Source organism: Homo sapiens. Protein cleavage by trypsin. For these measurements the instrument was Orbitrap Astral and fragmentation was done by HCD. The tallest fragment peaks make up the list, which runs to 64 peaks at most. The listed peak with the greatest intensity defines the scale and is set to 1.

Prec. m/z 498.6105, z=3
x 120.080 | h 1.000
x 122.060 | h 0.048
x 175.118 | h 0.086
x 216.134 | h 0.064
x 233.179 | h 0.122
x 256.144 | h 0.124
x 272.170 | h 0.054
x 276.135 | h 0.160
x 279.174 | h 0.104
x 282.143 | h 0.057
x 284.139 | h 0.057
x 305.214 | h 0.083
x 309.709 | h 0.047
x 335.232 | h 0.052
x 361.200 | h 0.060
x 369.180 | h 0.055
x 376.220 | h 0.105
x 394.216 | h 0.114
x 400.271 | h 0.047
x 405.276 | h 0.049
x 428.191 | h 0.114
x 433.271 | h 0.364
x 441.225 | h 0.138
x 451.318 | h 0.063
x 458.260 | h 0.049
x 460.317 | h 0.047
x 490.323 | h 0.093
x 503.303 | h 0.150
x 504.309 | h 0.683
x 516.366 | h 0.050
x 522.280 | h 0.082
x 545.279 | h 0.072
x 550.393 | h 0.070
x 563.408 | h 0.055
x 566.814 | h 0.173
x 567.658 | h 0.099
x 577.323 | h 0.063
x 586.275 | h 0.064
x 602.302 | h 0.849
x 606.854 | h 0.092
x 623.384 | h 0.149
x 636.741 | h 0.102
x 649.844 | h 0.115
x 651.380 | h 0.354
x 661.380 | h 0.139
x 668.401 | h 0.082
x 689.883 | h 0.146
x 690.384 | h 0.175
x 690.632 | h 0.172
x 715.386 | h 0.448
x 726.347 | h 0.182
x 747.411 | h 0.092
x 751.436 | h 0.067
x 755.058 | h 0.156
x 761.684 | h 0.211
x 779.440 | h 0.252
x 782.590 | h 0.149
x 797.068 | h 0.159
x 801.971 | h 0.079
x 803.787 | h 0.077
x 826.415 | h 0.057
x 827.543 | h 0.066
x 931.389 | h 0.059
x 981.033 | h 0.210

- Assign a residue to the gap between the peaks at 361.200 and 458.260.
  Observed 97.060, residue mass 97.053, matched to proline (P).

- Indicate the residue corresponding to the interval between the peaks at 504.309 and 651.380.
  A difference of 147.071 is observed; it matches phenylalanine (F), residue mass 147.068.

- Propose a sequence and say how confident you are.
  (+304.21)-QAFQIGSPWR - 0.99

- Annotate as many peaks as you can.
  120.08 immonium F, 175.12 y1, 256.14 int(PW-CO), 276.14 int(FQ), 284.14 int(PW), 305.21 tag ion, 361.20 y2, 405.28 a1, 428.19 int(GSPW), 433.27 b1, 441.23 y3-NH3, 458.26 y3, 504.31 b2, 522.28 y9-H2O^2+, 545.28 y4, 602.30 y5, 623.38 a3, 651.38 b3, 715.39 y6, 747.41 prec^2+, 751.44 a4, 779.44 b4, 826.42 y7-NH3